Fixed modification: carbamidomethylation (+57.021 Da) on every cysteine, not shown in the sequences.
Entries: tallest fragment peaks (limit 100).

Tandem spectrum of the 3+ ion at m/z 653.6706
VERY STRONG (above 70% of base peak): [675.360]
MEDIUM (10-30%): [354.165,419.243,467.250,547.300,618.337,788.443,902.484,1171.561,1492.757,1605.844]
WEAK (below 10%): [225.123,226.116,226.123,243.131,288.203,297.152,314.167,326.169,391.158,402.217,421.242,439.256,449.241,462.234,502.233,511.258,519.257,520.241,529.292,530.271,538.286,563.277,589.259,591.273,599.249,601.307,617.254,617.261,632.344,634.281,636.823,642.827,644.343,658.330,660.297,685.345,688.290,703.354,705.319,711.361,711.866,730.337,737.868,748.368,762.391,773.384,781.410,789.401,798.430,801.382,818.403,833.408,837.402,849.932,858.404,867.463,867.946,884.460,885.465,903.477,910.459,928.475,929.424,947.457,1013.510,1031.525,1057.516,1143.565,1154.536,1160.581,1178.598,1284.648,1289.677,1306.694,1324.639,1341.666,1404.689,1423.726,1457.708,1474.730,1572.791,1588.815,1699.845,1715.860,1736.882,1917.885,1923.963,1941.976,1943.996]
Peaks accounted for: 288.20 is y2, 419.24 is y3, 547.30 is y4, 618.34 is y5, 675.36 is y6, 788.44 is y7, 902.48 is y8, 1031.53 is y9, 1178.60 is y10, 1306.69 is y11, 711.36 is y12++, 1492.76 is y13, 1605.84 is y14, 867.95 is y15++, 225.12 is b2, 354.17 is b3, 467.25 is b4, 538.29 is b5, 781.41 is b7, 928.48 is b8, 1057.52 is b9, 1171.56 is b10, 1284.65 is b11, 642.83 is b11++, 1341.67 is b12, 402.22 is y3-NH3, 529.29 is y4-H2O, 530.27 is y4-NH3, 601.31 is y5-NH3, 658.33 is y6-NH3, 885.47 is y8-NH3, 1013.51 is y9-H2O, 1160.58 is y10-H2O, 1289.68 is y11-NH3, 1404.69 is y12-NH3, 1588.82 is y14-NH3, 449.24 is b4-H2O, 910.46 is b8-H2O, 1154.54 is b10-NH3, 1324.64 is b12-NH3, 326.17 is a3, 439.26 is a4, 1143.57 is a10, 391.16 is internal FEN, 462.23 is internal ADKF, 519.26 is internal KFEN, 520.24 is internal DKFE, 711.87 is y12++ isotope
Best match: (pyro)-EIELADKFENLGAQMIR
Match probability: 70%
Competing matches: other, probability 30%

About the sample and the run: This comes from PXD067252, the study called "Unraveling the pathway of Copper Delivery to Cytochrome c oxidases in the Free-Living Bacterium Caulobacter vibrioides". Sample organism: Caulobacter vibrioides NA1000. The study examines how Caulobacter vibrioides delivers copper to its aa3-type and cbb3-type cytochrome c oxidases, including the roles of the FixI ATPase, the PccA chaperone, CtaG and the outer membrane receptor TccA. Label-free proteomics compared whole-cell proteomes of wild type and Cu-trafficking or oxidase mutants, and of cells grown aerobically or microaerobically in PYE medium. The proteins were cleaved with trypsin. MS/MS acquired on timsTOF Pro.